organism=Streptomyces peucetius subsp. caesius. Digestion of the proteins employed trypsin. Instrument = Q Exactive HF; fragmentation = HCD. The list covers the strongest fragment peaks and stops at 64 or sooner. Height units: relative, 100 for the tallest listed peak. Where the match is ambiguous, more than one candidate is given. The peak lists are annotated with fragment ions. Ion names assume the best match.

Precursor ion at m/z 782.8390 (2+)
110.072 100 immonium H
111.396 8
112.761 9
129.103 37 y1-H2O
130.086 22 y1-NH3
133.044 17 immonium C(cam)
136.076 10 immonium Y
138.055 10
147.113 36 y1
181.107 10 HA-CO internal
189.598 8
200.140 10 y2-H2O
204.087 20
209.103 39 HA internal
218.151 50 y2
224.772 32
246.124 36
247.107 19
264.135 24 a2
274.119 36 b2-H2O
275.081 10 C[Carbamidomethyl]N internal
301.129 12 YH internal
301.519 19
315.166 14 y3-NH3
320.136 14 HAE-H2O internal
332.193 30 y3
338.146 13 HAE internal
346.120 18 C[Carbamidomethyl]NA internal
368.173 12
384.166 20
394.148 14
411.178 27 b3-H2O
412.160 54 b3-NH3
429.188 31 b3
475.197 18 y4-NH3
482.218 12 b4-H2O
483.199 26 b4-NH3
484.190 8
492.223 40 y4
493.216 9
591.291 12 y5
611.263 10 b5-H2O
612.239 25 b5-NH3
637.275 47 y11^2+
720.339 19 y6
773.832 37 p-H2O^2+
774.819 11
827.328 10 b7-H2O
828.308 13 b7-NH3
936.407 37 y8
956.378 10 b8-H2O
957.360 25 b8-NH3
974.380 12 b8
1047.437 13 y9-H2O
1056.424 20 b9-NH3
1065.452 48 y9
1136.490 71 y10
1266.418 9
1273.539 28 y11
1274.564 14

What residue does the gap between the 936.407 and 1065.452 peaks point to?
The residue matching the gap of 129.045 is glutamate (E), residue mass 129.043.

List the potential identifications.
QYHAETDEVC[Carbamidomethyl]NAK, 99%

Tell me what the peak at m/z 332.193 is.
At m/z 332.193 the ion is y3, which denotes the last 3 residues (NAK), charge 1+.